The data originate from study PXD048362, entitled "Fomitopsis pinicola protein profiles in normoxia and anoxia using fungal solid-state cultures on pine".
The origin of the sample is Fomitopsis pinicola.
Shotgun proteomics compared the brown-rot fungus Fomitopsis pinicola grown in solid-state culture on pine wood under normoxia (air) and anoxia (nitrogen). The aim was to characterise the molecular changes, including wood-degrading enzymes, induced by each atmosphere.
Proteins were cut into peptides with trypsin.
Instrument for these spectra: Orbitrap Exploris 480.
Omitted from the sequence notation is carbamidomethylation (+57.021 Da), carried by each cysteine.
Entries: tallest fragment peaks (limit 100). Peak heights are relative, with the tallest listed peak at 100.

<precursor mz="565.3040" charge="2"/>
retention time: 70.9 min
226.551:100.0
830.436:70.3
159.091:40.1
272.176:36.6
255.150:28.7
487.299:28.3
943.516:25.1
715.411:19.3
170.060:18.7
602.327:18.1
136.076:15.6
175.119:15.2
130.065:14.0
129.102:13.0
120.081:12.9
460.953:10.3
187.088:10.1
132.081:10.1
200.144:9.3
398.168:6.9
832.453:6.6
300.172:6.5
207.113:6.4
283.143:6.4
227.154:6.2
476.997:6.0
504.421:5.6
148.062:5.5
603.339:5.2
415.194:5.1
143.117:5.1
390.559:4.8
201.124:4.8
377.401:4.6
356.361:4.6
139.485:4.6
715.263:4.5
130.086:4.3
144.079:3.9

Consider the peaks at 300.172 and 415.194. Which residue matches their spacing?
A gap of 115.022 fits aspartate (D), residue mass 115.027.

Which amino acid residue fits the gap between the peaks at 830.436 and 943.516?
The peaks are 113.080 apart, matching leucine or isoleucine (L/I) with residue mass 113.084.

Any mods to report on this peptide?
No, nothing to report.

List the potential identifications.
WLDLDAAVAR
Confidence: near certain
Next best: none

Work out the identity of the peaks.
W immonium	159.091
y1	175.119
a2	272.176
b2	300.172
b3	415.194
y5	487.299
y6	602.327
y7	715.411
y8	830.436
y9	943.516